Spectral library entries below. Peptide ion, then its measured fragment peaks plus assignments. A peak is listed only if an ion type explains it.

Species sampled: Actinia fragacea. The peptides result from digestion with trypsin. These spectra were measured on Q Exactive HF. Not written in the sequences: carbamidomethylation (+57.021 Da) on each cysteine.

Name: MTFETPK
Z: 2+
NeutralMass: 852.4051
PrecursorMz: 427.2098
mz_array: [102.055, 104.053, 120.081, 129.102, 130.086, 147.112, 205.100, 221.128, 226.154, 231.112, 233.095, 244.165, 249.122, 277.118, 345.212, 378.165, 456.245, 474.254, 603.309, 621.322, 704.359, 722.369]
intensity_array: [7, 100, 60, 56, 27, 41, 44, 16, 12, 6, 15, 97, 17, 7, 33, 9, 12, 16, 13, 50, 11, 60]
ion: ["imm(E)", "imm(M)", "imm(F)", "y1-H2O", "y1-NH3", "y1", "a2", "int(TF-CO)", "y2-H2O", "int(TF-H2O)", "b2", "y2", "int(TF)", "int(FE)", "y3", "int(TFE)", "y4-H2O", "y4", "y5-H2O", "y5", "y6-H2O", "y6"]
Estimated confidence: confident, 99%

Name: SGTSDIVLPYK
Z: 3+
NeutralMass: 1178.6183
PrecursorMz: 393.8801
mz_array: [129.102, 130.086, 136.076, 147.112, 204.118, 228.097, 246.107, 286.102, 304.113, 310.175, 315.128, 361.135, 407.227, 430.156, 448.165, 520.310, 533.253, 543.239, 561.248, 619.376, 642.306]
intensity_array: [35, 21, 23, 46, 7, 6, 13, 9, 6, 39, 5, 6, 100, 34, 28, 47, 7, 19, 12, 15, 6]
ion: ["y1-H2O", "y1-NH3", "imm(Y)", "y1", "y3^2", "b3-H2O", "b3", "int(TSD-H2O)", "int(TSD)", "y2", "b4-H2O", "int(GTSD)", "y3", "b5-H2O", "b5", "y4", "a6", "b6-H2O", "b6", "y5", "b7-H2O"]
Estimated confidence: confident, 99%

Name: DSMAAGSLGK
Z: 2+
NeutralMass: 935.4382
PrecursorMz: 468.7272
mz_array: [104.053, 129.102, 130.086, 147.112, 175.071, 203.066, 204.134, 316.095, 317.217, 461.271, 532.308, 603.344, 734.384]
intensity_array: [100, 84, 25, 45, 38, 25, 29, 31, 20, 33, 72, 87, 25]
ion: ["imm(M)", "y1-H2O", "y1-NH3", "y1", "a2", "b2", "y2", "b3-H2O", "y3", "y5", "y6", "y7", "y8"]
Estimated confidence: confident, 99%

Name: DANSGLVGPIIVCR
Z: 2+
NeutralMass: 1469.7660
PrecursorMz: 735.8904
mz_array: [159.076, 175.119, 183.149, 186.087, 187.071, 202.082, 211.144, 258.144, 259.103, 301.114, 335.149, 372.186, 388.145, 427.155, 428.138, 434.217, 445.166, 530.257, 540.240, 541.222, 547.300, 558.250, 640.290, 757.436, 797.429, 814.458, 913.526, 1026.609, 1083.631, 1170.664, 1171.663]
intensity_array: [6, 8, 4, 3, 10, 8, 5, 5, 6, 8, 6, 3, 4, 7, 5, 9, 9, 3, 6, 9, 6, 9, 4, 27, 3, 100, 57, 9, 17, 8, 8]
ion: ["a2", "y1", "int(PI-CO)", "int(AN)", "b2", "int(NS)", "int(PI)", "int(SGL)", "int(NSG)", "b3", "y2", "int(NSGL)", "b4", "b5-H2O", "b5-NH3", "y3", "b5", "a6", "b6-H2O", "b6-NH3", "y4", "b6", "b7-NH3", "y6", "y7-NH3", "y7", "y8", "y9", "y10", "y11", "y11+i"]
Estimated confidence: confident, 99%